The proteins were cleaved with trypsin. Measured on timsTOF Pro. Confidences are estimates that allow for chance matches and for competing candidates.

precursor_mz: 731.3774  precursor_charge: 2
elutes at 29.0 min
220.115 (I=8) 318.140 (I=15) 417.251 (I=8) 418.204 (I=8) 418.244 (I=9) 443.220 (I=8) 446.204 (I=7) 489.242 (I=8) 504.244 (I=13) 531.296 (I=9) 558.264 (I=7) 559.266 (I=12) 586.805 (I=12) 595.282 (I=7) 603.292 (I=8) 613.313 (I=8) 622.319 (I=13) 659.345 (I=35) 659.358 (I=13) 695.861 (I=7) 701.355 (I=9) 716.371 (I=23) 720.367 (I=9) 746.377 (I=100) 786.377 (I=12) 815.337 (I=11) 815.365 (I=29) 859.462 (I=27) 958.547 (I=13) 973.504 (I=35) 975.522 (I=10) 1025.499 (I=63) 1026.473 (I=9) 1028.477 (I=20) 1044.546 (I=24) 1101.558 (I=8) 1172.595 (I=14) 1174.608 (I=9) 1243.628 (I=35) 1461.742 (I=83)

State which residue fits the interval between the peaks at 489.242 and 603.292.
Delta = 114.050; match: asparagine (N) (residue mass 114.043).

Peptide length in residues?
15 amino acid residues.

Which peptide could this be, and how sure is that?
AFAAGANLSGANLER
Reliability: near certain
Close rivals: none

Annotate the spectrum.
417.251 y3 | 418.204 b5 | 489.242 b6 | 531.296 y4 | 586.805 y12++ | 603.292 b7 | 613.313 y13-H2O++ | 622.319 y13++ | 659.345 y6 | 695.861 y14++ | 716.371 b8 | 746.377 y7 | 786.377 b9-NH3 | 859.462 y8 | 973.504 y9 | 1028.477 b12-NH3 | 1044.546 y10 | 1101.558 y11 | 1172.595 y12 | 1243.628 y13 | 1461.742 p

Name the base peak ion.
It is y7 at m/z 746.377: the last 7 residues (SGANLER), charge 1+.

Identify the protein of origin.
Pentapeptide repeat protein (CCNA_02343, A0A0H3C8U2), residues 145 to 159.

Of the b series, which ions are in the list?
b5, b6, b7 and b8.

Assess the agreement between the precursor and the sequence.
The error is +2.1 ppm, given a calculated m/z of 731.3759.